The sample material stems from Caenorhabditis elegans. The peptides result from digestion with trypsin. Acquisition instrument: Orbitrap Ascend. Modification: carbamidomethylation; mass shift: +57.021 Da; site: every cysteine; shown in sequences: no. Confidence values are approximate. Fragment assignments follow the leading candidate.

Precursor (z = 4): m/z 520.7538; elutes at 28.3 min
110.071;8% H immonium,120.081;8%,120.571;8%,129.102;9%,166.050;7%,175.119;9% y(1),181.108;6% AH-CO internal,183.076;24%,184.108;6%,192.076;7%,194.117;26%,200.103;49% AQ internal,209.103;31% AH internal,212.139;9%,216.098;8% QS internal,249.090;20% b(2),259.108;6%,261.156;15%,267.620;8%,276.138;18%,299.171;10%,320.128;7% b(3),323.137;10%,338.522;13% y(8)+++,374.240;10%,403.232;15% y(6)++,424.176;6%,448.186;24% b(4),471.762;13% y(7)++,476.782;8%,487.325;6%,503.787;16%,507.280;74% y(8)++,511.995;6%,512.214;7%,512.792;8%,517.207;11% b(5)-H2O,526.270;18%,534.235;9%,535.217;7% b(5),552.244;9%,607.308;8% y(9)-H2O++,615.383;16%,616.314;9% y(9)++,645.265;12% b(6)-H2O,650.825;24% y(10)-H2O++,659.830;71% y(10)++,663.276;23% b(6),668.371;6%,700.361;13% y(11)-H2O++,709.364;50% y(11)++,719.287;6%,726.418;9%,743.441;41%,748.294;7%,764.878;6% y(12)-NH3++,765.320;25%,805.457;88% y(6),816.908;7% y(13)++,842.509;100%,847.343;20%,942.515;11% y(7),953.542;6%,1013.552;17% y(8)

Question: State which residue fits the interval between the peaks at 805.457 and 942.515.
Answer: The interval measures 137.058 and matches histidine (H), residue mass 137.059.

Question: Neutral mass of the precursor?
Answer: In daltons, 2078.986, from (m/z − 1.00728) × 4.

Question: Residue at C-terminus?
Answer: It is arginine (R).

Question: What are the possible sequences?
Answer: M(ox)TAQSQVSW(diox)AHPEYIKR - probable, 90%

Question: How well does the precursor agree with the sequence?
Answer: Calculated m/z 520.7534 implies an error of +0.8 ppm.

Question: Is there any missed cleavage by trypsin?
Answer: Yes: after K16 (1 in all).